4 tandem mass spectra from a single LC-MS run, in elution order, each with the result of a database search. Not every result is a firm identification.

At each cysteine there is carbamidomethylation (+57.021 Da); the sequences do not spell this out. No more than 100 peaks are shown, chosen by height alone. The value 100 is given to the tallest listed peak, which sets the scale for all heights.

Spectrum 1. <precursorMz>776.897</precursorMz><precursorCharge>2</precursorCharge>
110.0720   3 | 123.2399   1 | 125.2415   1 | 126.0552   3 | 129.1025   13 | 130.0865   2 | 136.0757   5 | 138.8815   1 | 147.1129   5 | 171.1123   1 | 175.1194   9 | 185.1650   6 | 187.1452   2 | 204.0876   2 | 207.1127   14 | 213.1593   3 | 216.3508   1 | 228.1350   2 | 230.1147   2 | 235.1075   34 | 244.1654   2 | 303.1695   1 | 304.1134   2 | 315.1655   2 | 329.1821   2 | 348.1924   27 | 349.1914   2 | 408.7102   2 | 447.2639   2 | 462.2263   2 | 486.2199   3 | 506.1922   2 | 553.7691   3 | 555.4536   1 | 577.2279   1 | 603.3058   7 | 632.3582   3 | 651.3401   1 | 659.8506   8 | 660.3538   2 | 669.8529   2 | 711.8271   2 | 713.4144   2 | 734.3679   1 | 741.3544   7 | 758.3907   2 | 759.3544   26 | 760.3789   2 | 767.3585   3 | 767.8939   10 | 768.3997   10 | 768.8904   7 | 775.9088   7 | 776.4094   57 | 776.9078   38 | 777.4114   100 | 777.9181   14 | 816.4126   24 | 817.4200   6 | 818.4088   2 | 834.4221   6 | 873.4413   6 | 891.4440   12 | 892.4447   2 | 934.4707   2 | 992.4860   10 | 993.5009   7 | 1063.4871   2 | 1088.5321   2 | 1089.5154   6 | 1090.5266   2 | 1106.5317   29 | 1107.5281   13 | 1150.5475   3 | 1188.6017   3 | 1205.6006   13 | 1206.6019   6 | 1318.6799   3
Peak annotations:
  136.0757 imm. Y
  175.1194 y1
  185.1650 internal-LV-CO
  207.1127 a2
  213.1593 internal-LV
  235.1075 b2
  315.1655 internal-VNT
  348.1924 b3
  408.7102 y7-H2O^2+
  447.2639 b4
  553.7691 y10^2+
  603.3058 y11^2+
  651.3401 y12-NH3^2+
  659.8506 y12^2+
  660.3538 y12^2+ 13C
  767.8939 parent-H2O^2+
  768.3997 parent-H2O^2+ 13C
  816.4126 y7-H2O
  817.4200 y7-H2O 13C
  834.4221 y7
  873.4413 y8-H2O
  891.4440 y8
  892.4447 y8 13C
  992.4860 y9
  1088.5321 y10-H2O
  1089.5154 y10-NH3
  1090.5266 y10-NH3 13C
  1106.5317 y10
  1107.5281 y10 13C
  1205.6006 y11
  1206.6019 y11 13C
  1318.6799 y12
Best hit: AYLVNTGW[Oxidation]NGTGKR [75%]

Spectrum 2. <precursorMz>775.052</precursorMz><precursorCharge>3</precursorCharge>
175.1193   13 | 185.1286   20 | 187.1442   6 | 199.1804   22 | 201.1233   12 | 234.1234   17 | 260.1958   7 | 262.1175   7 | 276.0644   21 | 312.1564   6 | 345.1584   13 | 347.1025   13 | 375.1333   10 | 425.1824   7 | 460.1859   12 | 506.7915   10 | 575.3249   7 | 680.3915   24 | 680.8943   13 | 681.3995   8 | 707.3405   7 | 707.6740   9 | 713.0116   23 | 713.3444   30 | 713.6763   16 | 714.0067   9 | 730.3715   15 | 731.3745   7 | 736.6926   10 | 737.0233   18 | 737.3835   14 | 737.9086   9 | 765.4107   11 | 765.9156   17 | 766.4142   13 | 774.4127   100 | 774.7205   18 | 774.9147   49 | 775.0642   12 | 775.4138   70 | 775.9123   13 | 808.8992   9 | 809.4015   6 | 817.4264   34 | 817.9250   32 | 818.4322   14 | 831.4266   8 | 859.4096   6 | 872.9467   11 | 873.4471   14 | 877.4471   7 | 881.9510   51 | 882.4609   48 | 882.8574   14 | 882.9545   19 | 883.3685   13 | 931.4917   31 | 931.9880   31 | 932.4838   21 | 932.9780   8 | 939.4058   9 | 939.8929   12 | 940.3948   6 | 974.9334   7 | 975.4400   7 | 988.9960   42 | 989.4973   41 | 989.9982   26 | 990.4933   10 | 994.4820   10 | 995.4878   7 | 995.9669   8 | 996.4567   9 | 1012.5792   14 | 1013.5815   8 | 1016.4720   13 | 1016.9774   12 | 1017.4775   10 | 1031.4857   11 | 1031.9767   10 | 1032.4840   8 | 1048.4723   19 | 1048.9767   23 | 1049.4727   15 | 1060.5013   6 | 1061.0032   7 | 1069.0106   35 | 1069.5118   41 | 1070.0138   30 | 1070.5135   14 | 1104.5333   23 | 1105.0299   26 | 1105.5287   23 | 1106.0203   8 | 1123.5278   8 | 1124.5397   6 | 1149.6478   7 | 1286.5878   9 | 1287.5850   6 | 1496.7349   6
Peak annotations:
  185.1286 b2
  187.1442 y3^2+
  260.1958 y2
  276.0644 internal-CD
  345.1584 b3
  347.1025 internal-ACD
  375.1333 internal-CDV
  460.1859 b4
  506.7915 y9^2+
  575.3249 y10^2+
  680.3915 y12^2+
  680.8943 y12^2+ 13C
  681.3995 y12^2+ 13C2
  713.0116 y18^3+
  713.3444 y18^3+ 13C
  713.6763 y18^3+ 13C2
  714.0067 y18^3+ 13C3
  736.6926 y19^3+
  737.0233 y19^3+ 13C
  817.4264 y14^2+
  817.9250 y14^2+ 13C
  818.4322 y14^2+ 13C2
  872.9467 y15-H2O^2+
  873.4471 y15-NH3^2+
  881.9510 y15^2+
  931.4917 y16^2+
  931.9880 y16^2+ 13C
  932.4838 y16^2+ 13C2
  932.9780 y16^2+ 13C3
  974.9334 b17^2+
  975.4400 b17^2+ 13C
  988.9960 y17^2+
  989.4973 y17^2+ 13C
  989.9982 y17^2+ 13C2
  990.4933 y17^2+ 13C3
  1012.5792 y9
  1013.5815 y9 13C
  1031.4857 b18^2+
  1060.5013 y18-NH3^2+
  1061.0032 y18-NH3^2+ 13C
  1069.0106 y18^2+
  1069.5118 y18^2+ 13C
  1070.0138 y18^2+ 13C2
  1070.5135 y18^2+ 13C3
  1104.5333 y19^2+
  1105.0299 y19^2+ 13C
  1105.5287 y19^2+ 13C2
  1149.6478 y10
Best hit: IACDVECNPLHGPRAEELIK via the M+2 peak [99%]
Chemical formula: C98H161N29O32S2 | Matched intensity: 53% | Backbone bonds with an ion: 11 of 19 | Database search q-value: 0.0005

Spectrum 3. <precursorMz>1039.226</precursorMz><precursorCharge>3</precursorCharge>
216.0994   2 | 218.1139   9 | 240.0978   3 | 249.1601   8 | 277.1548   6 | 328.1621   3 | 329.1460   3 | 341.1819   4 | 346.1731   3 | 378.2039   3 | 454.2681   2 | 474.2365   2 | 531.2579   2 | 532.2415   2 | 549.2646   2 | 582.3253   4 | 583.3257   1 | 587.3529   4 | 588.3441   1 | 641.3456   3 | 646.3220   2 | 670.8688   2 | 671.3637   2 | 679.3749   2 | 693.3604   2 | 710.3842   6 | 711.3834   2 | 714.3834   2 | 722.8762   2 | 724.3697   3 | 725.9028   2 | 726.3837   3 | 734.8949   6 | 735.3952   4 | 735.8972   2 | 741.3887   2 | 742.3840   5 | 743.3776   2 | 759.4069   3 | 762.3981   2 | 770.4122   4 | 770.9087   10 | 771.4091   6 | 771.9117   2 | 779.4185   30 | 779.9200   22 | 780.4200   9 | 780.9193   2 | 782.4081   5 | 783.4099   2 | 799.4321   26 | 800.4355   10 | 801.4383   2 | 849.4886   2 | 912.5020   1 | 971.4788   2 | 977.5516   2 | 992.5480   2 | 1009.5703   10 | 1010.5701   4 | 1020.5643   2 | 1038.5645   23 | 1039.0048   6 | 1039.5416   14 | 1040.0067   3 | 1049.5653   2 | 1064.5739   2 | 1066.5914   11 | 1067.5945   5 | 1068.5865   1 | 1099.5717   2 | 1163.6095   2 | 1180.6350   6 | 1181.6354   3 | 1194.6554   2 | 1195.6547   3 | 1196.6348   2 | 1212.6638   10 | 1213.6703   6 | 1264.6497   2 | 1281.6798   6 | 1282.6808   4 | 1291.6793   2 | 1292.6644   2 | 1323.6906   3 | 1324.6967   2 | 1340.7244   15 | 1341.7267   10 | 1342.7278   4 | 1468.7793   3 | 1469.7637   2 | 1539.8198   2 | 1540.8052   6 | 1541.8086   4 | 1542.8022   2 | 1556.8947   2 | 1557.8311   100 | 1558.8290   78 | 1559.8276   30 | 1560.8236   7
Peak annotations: no ion series assigned
Best hit: no peptide assigned

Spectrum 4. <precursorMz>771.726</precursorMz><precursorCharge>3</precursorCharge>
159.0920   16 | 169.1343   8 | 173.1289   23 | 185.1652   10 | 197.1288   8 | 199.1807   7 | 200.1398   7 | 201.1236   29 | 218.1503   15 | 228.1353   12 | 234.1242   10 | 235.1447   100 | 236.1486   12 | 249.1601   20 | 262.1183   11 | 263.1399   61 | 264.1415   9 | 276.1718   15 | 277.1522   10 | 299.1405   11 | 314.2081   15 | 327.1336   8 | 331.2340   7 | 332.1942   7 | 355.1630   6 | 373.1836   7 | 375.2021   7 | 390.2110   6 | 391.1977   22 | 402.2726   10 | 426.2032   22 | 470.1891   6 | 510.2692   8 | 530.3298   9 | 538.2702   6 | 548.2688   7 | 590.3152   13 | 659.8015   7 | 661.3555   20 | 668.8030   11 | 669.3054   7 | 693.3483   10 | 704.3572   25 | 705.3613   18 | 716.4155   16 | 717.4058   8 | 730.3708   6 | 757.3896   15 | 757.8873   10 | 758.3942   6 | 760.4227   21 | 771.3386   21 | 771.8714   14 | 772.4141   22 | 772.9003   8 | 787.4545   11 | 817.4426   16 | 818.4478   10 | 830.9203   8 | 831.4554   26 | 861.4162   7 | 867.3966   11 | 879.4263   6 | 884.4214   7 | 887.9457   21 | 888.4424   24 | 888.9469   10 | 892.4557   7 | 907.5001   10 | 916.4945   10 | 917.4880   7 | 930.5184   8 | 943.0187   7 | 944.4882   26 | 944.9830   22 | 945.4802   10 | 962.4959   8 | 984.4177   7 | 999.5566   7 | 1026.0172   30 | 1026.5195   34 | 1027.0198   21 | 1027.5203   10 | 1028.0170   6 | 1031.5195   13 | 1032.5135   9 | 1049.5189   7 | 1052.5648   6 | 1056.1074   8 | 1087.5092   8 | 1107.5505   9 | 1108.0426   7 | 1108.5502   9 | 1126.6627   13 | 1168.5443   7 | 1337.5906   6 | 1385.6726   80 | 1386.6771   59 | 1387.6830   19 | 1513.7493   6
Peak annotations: no ion series assigned
Best hit: unidentified

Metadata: The proteins underwent trypsin digestion.